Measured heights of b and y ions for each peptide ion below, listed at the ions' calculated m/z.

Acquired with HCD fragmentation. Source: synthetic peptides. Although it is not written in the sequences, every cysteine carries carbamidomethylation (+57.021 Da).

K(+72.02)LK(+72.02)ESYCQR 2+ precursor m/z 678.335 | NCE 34
175.119 / 58 [y1]
303.178 / 26 [y2]
314.207 / 69 [b2]
322.187 / 5 [b4^2]
514.324 / 100 [b3]

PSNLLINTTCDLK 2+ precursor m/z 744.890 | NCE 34
147.113 / 22 [y1]
185.092 / 22 [b2]
260.197 / 20 [y2]
299.135 / 92 [b3]
375.224 / 11 [y3]
412.219 / 69 [b4]
525.303 / 27 [b5]
535.254 / 22 [y4]
636.302 / 21 [y5]
638.387 / 6 [b6]
737.350 / 18 [y6]
851.393 / 65 [y7]
964.477 / 100 [y8]
1077.561 / 67 [y9]
1190.645 / 15 [y10]
1304.688 / 14 [y11]
1391.720 / 22 [y12]

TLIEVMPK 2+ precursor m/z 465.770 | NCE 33
147.113 / 13 [y1]
215.139 / 38 [b2]
244.166 / 100 [y2]
328.223 / 2 [b3]
358.704 / 1 [y6^2]
375.206 / 24 [y3]
457.266 / 1 [b4]
474.274 / 16 [y4]
603.317 / 26 [y5]
716.401 / 47 [y6]
829.485 / 3 [y7]

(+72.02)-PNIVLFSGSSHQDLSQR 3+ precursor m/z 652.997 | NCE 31
170.081 / 29 [b1]
175.119 / 71 [y1]
284.124 / 100 [b2]
303.178 / 10 [y2]
390.210 / 36 [y3]
397.208 / 61 [b3]
485.739 / 16 [y8^2]
496.277 / 22 [b4]
503.294 / 20 [y4]
557.765 / 9 [y10^2]
601.281 / 31 [y11^2]
606.306 / 13 [b11^2]
609.361 / 2 [b5]
618.321 / 7 [y5]
670.336 / 3 [b12^2]
674.816 / 56 [y12^2]
731.358 / 46 [y13^2]
746.379 / 36 [y6]
780.892 / 38 [y14^2]
883.438 / 20 [y7]
891.936 / 8 [b16^2]
894.455 / 1 [y16^2]
970.470 / 16 [y8]
1057.502 / 2 [y9]
1114.524 / 6 [y10]
1201.556 / 20 [y11]
1348.624 / 8 [y12]
1461.708 / 2 [y13]

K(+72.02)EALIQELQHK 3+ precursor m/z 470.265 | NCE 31
147.113 / 62 [y1]
206.619 / 2 [y3^2]
284.172 / 80 [y2]
314.189 / 55 [b5^2]
330.166 / 41 [b2]
391.711 / 4 [y6^2]
401.203 / 100 [b3]
412.230 / 33 [y3]
442.740 / 3 [b7^2]
448.253 / 15 [y7^2]
504.795 / 7 [y8^2]
514.287 / 94 [b4]
525.314 / 40 [y4]
540.314 / 26 [y9^2]
604.835 / 6 [y10^2]
627.371 / 16 [b5]
654.357 / 73 [y5]
755.430 / 3 [b6]
782.416 / 35 [y6]
884.472 / 4 [b7]
895.500 / 9 [y7]

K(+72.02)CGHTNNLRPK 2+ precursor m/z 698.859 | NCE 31
147.113 / 6 [y1]
244.166 / 90 [y2]
400.267 / 34 [y3]
418.175 / 48 [b3]
490.275 / 11 [y8^2]
513.351 / 7 [y4]
518.786 / 46 [y9^2]
598.801 / 3 [y10^2]
627.394 / 29 [y5]
741.437 / 42 [y6]
842.484 / 99 [y7]
979.543 / 20 [y8]
1036.565 / 100 [y9]

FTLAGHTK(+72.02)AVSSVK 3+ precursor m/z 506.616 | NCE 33
147.113 / 100 [y1]
246.181 / 36 [y2]
249.123 / 32 [b2]
333.213 / 12 [y3]
514.790 / 25 [y9^2]
543.301 / 27 [y10^2]
578.820 / 37 [y11^2]
590.351 / 10 [y6]
635.362 / 57 [y12^2]
685.886 / 32 [y13^2]
790.467 / 14 [y7]
891.515 / 28 [y8]
1085.595 / 13 [y10]

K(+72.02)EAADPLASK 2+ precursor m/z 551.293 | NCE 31
147.113 / 58 [y1]
234.145 / 26 [y2]
305.182 / 33 [y3]
330.166 / 53 [b2]
342.664 / 2 [b6^2]
399.206 / 4 [b7^2]
401.203 / 47 [b3]
451.235 / 1 [y9^2]
472.240 / 6 [b4]
515.319 / 86 [y5]
587.267 / 18 [b5]
630.346 / 14 [y6]
684.320 / 9 [b6]
701.383 / 16 [y7]
772.420 / 100 [y8]
797.404 / 7 [b7]
868.441 / 1 [b8]
901.463 / 27 [y9]
955.473 / 2 [b9]

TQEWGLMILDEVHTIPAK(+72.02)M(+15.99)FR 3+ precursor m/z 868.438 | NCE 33
175.119 / 100 [y1]
230.114 / 10 [b2]
359.156 / 8 [b3]
602.257 / 56 [b5]
715.341 / 47 [b6]
1072.550 / 18 [b9]
1188.619 / 10 [y9]

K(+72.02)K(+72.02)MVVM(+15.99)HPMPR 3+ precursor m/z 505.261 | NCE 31
175.119 / 42 [y1]
201.123 / 22 [b2^2]
250.636 / 14 [y4^2]
272.172 / 17 [y2]
319.166 / 13 [y5^2]
365.712 / 4 [b5^2]
392.683 / 7 [y6^2]
401.239 / 20 [b2]
491.752 / 5 [y8^2]
500.265 / 100 [y4]
532.280 / 19 [b3]
557.272 / 22 [y9^2]
631.348 / 19 [b4]
637.324 / 21 [y5]
657.330 / 8 [y10^2]
730.417 / 5 [b5]
784.359 / 4 [y6]
877.452 / 7 [b6]
883.428 / 5 [y7]
982.496 / 2 [y8]
1113.537 / 1 [y9]